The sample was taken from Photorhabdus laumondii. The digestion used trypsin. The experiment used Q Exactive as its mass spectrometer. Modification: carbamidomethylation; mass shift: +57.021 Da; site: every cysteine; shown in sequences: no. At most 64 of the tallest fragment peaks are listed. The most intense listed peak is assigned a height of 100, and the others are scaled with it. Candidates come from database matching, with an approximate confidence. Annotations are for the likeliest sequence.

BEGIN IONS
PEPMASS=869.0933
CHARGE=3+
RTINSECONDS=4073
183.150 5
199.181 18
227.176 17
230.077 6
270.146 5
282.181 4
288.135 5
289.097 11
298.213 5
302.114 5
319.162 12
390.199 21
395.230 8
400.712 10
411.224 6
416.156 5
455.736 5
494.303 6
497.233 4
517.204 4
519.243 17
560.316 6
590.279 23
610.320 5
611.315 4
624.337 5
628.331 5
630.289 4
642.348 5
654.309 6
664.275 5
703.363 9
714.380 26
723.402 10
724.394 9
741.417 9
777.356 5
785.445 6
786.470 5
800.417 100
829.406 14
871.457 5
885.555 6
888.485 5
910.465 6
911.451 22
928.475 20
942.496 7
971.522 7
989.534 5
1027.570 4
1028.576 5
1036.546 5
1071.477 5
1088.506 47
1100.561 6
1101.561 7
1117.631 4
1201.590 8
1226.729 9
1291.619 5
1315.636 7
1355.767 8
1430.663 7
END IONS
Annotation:
mz,ion
199.181,a2
227.176,b2
230.077,internal-DN
282.181,internal-PLA
288.135,internal-TW
289.097,internal-CQ
298.213,b3
302.114,internal-WD
319.162,y3
390.199,y4
400.712,y8(2+)
411.224,internal-PLAE
416.156,internal-WDN
455.736,y9-18(2+)
517.204,internal-TWDN
519.243,y5
590.279,y6
624.337,b6-18
642.348,b6
703.363,y7
723.402,b7-18
724.394,b7-17
741.417,b7
800.417,y8
871.457,b8-17
888.485,b8
910.465,y9-18
911.451,y9-17
928.475,y9
971.522,b9-18
989.534,b9
1071.477,y10-17
1088.506,y10
1201.590,y11
1315.636,y12
1430.663,y13
Top hit: ILAENTVFTWDNLCQPLAEAGDK (prob. 99%)
Elemental formula: C115H177N29O38S; Intensity explained: 71%; Cleavages seen: 17 of 22; Protein match: oligopeptidase A (prlC, A0A6L9JNL0); Location: 40-62; Order not fixed by the main ion series: E4-T6, G21-K23
Probable second peptide in the scan: TDLDKLVIEMETNGTIDPEEAIR (3+, m/z 868.10): y6 714.380, b7 785.445, y7 829.406, y8 942.496, b9 1027.570, y10 1100.561